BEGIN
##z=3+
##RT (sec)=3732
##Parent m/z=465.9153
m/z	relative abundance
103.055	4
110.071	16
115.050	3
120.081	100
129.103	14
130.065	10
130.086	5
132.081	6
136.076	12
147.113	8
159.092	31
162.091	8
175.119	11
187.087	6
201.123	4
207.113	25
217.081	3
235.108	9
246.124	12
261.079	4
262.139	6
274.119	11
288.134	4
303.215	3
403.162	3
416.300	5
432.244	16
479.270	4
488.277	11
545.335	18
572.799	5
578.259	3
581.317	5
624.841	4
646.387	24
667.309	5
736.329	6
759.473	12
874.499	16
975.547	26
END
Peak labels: y1 (175.12) | y2 (303.22) | y3 (416.30) | y5 (646.39) | y6 (759.47) | y7 (874.50) | y8 (975.55) | y8++ (488.28) | y9++ (581.32) | b2 (235.11) | y8-H2O++ (479.27) | y9-NH3++ (572.80) | a2 (207.11) | internal-TD (217.08) | internal-SW-CO (246.12) | internal-SW (274.12) | internal-WT (288.13) | internal-WTD (403.16) | Imm-F (120.08) | Imm-W (159.09)
Shortlist:
- FSWTDITELKR [very strong]
Theoretical neutral mass: 1394.7194 Da | Precursor mass error: +3.3 ppm | Bond coverage: 8 of 10 | Observed mass: 1394.724 Da | Order not shown by the fragments: F1-S2, T7-E8

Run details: Derived from Maribacter sp. MAR_2009_72. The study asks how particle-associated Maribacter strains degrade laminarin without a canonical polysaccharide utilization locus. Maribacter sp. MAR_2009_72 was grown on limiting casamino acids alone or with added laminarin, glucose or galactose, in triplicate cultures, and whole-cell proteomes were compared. Sample details: strain: MAR_2009_72 (DSM 29384); material: cells; medium: HaHa_100V with 0.3 g/L casamino acids; treatment: galactose; dose: 2 g/L; time: harvest at OD600 0.25. Proteolysis was carried out with trypsin. Fragmentation was carried out by HCD, with Q Exactive HF as the instrument.